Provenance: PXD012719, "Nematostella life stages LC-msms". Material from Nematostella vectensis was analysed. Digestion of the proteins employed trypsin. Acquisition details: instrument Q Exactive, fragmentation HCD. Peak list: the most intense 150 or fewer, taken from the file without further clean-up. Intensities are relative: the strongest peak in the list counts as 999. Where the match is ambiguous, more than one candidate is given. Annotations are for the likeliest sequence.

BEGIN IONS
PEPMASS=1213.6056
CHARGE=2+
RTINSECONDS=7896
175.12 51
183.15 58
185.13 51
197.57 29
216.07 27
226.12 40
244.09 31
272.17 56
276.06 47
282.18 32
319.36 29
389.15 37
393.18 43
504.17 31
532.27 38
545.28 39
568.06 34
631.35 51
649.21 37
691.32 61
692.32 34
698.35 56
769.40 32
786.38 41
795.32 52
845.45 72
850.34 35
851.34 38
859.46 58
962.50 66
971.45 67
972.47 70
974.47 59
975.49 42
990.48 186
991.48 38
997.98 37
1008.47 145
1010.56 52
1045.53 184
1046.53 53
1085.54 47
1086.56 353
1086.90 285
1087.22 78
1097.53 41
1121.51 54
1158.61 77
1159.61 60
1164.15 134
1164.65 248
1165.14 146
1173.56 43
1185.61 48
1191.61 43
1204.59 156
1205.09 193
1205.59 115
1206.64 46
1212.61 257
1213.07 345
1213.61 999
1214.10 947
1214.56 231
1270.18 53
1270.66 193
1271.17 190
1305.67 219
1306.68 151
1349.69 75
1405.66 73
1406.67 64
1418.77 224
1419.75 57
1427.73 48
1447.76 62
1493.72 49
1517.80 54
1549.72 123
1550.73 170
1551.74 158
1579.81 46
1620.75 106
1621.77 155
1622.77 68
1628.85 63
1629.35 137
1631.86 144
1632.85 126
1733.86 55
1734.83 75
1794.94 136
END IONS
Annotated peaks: 175.12 = y1 +R | 631.35 = y6 | 859.46 = y8 +EV | 974.47 = y9 +D | 1045.53 = y10 +A | 1158.61 = y11 +I | 1305.67 = y12 +F | 1418.77 = y13 +L | 1517.80 = y14 +V | 1631.86 = y15 +N | 1794.94 = y16 +Y | 389.15 = b3 +DLC[+57.0215] | 504.17 = b4 +D | 795.32 = b6 +KY | 1121.51 = b9 +NVL | 1549.72 = b13-H2O | 1550.73 = b13-NH3 | 1204.59 = precursor-H2O++ | 1213.61 = precursor++ | 975.49 = y9 isotope | 1046.53 = y10 isotope | 1159.61 = y11 isotope | 1205.09 = precursor-H2O++ isotope | 1205.59 = precursor-H2O++ 2nd isotope | 1214.10 = precursor++ isotope | 1306.68 = y12 isotope | 1551.74 = b13-NH3 isotope | 1632.85 = y15 isotope
ID: DLC[+57.0215]DKYNVLFIADEVQTGLGR (confident)
PTMs: carbamidomethylation on C3; Chemical formula: C106H168N28O35S; Error: +0.8 ppm; Share of listed intensity explained: 46%; Bonds covered: 13 of 20; Observed mass: 2425.197 Da